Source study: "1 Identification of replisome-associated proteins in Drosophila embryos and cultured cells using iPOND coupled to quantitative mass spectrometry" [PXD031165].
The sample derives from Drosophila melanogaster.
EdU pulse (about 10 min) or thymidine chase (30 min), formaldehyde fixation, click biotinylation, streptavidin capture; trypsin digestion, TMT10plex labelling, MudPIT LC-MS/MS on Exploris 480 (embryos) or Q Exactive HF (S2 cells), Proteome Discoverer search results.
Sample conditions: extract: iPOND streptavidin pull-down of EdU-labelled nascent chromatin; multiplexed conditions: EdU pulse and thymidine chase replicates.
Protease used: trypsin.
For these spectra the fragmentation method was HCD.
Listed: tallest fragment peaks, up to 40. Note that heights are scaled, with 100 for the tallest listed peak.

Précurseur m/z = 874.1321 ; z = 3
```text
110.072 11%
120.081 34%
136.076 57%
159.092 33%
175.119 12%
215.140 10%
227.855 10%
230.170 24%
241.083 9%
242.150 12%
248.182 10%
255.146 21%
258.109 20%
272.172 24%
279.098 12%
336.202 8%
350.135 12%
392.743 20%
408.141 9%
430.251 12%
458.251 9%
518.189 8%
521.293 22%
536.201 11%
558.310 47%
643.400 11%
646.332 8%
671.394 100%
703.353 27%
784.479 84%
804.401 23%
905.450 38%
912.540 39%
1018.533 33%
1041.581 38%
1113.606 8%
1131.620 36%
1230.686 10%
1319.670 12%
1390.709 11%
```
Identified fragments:
671.394  b4+
784.479  b5+
136.076  Y immonium
558.310  b3+
912.540  b6+
905.450  y8+
1041.581  b7+
1131.620  y10+
1018.533  y9+
159.092  W immonium
703.353  y6+
272.172  y2+
230.170  cleaved tag
804.401  y7+
255.146  y2-NH3+
258.109  int. EQ
175.119  y1+
430.251  b2+
242.150  int. QL
279.098  int. YD
350.135  int. YDA
1319.670  b9+
643.400  a4+
536.201  int. QEYD
1390.709  b10+
215.140  int. LT
1230.686  y11+
458.251  y3+
408.141  int. EYD
1113.606  y10-H2O+
646.332  y5+
Assignment: [+229.1629]-AEQLLQEYDAVLLTTGSTWPR 99%
Chemical formula: C115[13C]4H187N28[15N]O37
Monoisotopic mass: 2619.3747 Da
Bond coverage: 17 of 20
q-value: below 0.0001